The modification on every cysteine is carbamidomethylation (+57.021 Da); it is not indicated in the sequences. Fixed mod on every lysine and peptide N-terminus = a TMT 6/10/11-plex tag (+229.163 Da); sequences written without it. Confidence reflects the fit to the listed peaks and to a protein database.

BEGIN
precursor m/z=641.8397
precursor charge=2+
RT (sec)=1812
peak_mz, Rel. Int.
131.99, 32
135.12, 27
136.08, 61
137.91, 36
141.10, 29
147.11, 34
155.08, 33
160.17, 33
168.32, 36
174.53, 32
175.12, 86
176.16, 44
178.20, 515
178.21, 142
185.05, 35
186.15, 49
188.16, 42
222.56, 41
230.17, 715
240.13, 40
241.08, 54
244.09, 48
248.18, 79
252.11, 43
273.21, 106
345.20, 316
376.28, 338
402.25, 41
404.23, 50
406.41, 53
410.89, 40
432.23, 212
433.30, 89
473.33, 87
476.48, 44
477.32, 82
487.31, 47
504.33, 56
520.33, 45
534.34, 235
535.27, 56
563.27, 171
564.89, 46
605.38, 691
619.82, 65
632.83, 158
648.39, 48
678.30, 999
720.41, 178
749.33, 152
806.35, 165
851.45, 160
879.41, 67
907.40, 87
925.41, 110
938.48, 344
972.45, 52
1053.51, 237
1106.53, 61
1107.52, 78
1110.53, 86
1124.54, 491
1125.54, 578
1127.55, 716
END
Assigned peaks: 678.30 [b4]; 230.17 [tag ion]; 605.38 [y4]; 938.48 [y7]; 376.28 [y1]; 345.20 [b1]; 534.34 [y3]; 432.23 [b2]; 720.41 [y5]; 563.27 [b3]; 806.35 [b6]; 851.45 [y6]; 632.83 [precursor-18(2+)]; 749.33 [b5]; 907.40 [b7]; 477.32 [y2]; 879.41 [a7]; 535.27 [a3]; 404.23 [a2]; 244.09 [internal DAG]
Sequence: DSMDAGTK
Reliability: secure
Other candidates: none close
Theoretical neutral mass: 1281.6640 Da; Precursor error: +0.6 ppm; Bonds covered: 7 of 7; Taxon: Mus musculus; Order not shown by the fragments: none

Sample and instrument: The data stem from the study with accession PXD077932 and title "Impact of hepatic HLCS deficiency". The origin of the sample is Mus musculus. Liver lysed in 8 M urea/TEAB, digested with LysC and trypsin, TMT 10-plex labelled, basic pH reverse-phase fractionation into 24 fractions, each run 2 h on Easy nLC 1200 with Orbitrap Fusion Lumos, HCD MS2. Conditions of this sample: run type: fraction series; material: liver; genotype: Hlcs floxed; time: 24 h fasted; tmt mix: eGFP-injected control and iCre-injected Hlcs liver knockout; fraction: 20. The sample was digested using trypsin. Run on Orbitrap Fusion Lumos, fragmented with HCD.